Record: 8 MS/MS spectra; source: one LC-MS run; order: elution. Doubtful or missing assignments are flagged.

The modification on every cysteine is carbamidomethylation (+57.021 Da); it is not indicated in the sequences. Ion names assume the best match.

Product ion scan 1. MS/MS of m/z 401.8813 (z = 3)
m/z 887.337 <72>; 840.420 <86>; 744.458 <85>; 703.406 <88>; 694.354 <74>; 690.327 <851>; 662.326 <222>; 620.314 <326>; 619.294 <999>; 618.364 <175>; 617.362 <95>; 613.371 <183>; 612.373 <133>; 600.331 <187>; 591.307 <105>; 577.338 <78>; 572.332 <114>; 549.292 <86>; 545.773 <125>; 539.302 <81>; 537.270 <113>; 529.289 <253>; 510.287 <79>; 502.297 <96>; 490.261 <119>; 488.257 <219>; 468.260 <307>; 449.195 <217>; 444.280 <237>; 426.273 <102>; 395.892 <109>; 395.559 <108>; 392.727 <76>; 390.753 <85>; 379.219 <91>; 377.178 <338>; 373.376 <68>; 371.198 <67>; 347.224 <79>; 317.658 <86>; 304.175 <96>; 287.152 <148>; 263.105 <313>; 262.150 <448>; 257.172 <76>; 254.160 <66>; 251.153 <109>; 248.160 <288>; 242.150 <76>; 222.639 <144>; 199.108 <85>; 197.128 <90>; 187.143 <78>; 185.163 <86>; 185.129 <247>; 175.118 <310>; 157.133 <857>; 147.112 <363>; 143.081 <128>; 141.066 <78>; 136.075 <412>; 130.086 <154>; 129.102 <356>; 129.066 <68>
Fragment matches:
136.075 immonium Y
147.112 y1
129.102 y1-H2O
248.160 y2
130.086 y1-NH3
545.773 y9(2+)
537.270 y9-NH3(2+)
840.420 y7
347.224 y3
510.287 y4
694.354 b6
Best match: LLHSENYVTK, high
Share of listed intensity explained: 18%
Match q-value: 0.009
Observed mass: 1202.622 Da
Residues whose order the peaks leave open: L2-H3, S4-N6

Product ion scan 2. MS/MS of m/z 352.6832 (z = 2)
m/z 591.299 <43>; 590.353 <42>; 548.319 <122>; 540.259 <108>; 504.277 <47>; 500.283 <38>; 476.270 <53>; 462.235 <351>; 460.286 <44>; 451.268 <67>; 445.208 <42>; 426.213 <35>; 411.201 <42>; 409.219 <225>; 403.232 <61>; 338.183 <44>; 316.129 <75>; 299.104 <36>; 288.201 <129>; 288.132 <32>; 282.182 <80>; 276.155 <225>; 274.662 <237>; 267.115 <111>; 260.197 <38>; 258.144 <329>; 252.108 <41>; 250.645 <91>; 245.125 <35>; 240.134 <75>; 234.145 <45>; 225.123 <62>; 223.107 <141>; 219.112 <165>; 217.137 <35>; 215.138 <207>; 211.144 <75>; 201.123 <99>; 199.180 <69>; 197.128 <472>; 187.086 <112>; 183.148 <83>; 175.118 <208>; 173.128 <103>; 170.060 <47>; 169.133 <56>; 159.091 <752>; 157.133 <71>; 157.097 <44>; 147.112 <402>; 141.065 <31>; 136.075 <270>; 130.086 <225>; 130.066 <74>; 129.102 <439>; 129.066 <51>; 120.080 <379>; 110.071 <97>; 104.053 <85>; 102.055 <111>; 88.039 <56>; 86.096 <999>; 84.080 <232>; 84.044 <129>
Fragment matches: nothing assigned
Best match: unknown
Observed mass: 703.352 Da

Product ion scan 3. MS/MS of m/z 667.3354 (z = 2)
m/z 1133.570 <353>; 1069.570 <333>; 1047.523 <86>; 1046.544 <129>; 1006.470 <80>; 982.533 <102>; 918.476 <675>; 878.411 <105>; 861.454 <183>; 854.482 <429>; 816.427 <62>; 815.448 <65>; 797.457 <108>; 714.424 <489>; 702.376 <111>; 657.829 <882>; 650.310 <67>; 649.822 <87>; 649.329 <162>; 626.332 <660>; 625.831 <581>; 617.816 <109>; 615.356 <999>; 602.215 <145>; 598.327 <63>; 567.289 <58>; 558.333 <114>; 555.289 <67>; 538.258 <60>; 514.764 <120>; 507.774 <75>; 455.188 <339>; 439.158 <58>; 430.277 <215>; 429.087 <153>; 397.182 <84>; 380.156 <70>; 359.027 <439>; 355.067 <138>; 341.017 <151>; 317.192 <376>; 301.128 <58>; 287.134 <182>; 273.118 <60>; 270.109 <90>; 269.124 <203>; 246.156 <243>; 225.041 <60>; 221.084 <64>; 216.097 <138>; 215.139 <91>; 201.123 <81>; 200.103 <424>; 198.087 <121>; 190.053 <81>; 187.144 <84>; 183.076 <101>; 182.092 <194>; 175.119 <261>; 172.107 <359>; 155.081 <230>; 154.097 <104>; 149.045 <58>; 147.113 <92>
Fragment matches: nothing assigned
Best match: none found
Observed mass: 1332.656 Da

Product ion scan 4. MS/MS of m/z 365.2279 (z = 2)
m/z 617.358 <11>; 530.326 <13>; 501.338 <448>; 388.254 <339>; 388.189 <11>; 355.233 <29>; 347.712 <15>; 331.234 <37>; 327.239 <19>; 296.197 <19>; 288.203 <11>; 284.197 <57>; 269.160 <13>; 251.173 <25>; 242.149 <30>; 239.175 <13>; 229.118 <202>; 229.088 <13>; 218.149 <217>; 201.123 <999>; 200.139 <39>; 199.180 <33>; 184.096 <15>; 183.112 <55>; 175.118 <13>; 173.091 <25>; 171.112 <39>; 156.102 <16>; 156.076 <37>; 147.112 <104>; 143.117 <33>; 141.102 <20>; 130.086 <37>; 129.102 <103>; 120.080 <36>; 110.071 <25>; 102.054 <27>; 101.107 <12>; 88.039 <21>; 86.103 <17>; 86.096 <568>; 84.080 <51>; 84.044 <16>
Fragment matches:
201.123 a2
86.096 immonium L/I
501.338 y5
388.254 y4
218.149 y2
229.118 b2
147.112 y1
129.102 y1-H2O
284.197 internal LIG
84.080 immonium K-NH3
200.139 y2-H2O
171.112 internal IG
331.234 y3
130.086 y1-NH3
143.117 internal IG-CO
242.149 internal GIA
355.233 internal IGIA
251.173 y5(2+)
88.039 a1
101.107 immonium K
Best match: DLIGIAK, low; DLLGLAK, very low
The sequence fits with Ile and with Leu.
Observed mass: 728.441 Da

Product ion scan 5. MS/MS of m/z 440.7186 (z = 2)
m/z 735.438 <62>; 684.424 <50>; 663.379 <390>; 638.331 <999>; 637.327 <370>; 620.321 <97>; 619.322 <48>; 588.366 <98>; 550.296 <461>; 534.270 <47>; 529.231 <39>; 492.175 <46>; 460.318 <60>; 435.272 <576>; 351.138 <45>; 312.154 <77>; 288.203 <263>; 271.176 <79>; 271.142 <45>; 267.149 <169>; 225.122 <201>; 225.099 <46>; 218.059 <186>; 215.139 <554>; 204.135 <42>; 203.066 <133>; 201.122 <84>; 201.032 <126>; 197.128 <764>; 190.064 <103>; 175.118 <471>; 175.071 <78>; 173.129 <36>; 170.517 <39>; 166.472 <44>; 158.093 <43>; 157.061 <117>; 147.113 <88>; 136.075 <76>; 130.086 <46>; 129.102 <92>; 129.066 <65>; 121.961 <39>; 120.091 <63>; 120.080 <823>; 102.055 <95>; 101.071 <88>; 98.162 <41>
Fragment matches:
120.080 immonium F
435.272 y3
175.118 y1
550.296 y4
663.379 y5
288.203 y2
218.059 b2
190.064 a2
271.176 y2-NH3
158.093 y1-NH3
Best match: GCLDFLR, high
Share of listed intensity explained: 39%
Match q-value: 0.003
Observed mass: 879.423 Da
Residues whose order the peaks leave open: G1-C2

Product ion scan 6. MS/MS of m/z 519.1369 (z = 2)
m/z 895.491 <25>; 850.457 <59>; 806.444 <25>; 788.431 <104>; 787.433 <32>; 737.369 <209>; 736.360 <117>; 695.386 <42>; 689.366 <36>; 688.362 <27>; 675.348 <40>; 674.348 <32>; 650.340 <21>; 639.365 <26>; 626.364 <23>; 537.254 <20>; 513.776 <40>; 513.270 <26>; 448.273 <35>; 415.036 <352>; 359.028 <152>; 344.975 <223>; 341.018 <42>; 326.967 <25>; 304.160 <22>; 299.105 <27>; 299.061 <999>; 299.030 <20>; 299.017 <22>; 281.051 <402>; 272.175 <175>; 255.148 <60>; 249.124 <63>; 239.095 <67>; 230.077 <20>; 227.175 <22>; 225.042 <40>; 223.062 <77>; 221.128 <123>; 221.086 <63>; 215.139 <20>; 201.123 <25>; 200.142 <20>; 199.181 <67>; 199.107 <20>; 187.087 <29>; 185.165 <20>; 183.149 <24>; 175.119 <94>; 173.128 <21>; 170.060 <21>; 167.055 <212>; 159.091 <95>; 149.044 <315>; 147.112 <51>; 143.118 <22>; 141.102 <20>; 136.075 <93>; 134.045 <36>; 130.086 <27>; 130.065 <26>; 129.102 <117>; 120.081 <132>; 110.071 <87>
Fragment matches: nothing assigned
Best match: no reliable match
Observed mass: 1036.259 Da

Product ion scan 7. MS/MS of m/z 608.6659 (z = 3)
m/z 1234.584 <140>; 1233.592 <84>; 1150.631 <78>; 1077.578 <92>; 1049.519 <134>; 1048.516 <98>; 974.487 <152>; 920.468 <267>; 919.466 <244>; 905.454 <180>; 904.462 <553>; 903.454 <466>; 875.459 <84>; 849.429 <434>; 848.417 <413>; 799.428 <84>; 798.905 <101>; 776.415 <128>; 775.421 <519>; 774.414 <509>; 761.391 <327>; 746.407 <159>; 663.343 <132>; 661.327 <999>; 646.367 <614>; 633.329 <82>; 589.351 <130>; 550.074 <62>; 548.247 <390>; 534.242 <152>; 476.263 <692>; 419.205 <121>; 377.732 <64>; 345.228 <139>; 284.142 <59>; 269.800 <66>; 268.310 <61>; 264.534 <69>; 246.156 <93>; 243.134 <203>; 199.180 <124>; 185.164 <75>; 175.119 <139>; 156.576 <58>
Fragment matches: nothing assigned
Best match: none found
Observed mass: 1822.976 Da
Part of the spectrum fits: RFDEILEASDGIMVAR/3 at m/z 607.97, with y1 175.119, y2 246.156, b3 419.205, y4 476.263, b4 548.247, y5 589.351, y6 646.367, b5 661.327, b6 774.414, b7 903.454, y9 919.466, y10 1048.516

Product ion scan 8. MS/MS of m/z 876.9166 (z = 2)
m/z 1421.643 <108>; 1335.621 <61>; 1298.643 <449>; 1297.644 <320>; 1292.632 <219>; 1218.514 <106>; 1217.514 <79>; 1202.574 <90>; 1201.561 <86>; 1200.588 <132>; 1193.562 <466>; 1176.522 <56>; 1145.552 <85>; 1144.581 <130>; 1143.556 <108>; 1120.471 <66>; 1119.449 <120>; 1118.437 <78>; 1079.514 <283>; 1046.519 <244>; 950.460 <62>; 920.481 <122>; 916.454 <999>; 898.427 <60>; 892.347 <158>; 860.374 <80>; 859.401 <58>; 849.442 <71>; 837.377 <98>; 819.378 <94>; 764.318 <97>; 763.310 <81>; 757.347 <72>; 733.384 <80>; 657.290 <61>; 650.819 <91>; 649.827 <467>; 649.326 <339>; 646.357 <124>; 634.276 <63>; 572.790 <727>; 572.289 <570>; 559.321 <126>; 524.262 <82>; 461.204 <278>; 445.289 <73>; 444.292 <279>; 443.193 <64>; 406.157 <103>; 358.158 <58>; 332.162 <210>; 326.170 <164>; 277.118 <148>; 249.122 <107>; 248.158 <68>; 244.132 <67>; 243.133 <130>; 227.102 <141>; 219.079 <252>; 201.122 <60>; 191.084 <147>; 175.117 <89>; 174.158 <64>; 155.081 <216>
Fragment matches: nothing assigned
Best match: no reliable match
Observed mass: 1751.819 Da
Part of the spectrum fits: FEEVEEEPEVIPGPPSESPGMLTK/3 at m/z 876.42, with y2 248.158, b2 277.118, b5 634.276, y6 646.357, b6 763.310, y10 1046.519, y12 1200.588, b10 1217.514, y13 1297.644

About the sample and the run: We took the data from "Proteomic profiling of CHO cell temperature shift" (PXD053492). Source organism: Cricetulus griseus. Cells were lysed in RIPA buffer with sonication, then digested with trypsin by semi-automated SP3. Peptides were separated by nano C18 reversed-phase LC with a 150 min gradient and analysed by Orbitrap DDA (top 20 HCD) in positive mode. The sample: strain: CHO-K1 (monoclonal antibody producing); material: cells; medium: SFM-II; treatment: temperature shift to 31 °C. The digest was prepared with trypsin. MS/MS on Orbitrap Eclipse, fragmentation by HCD.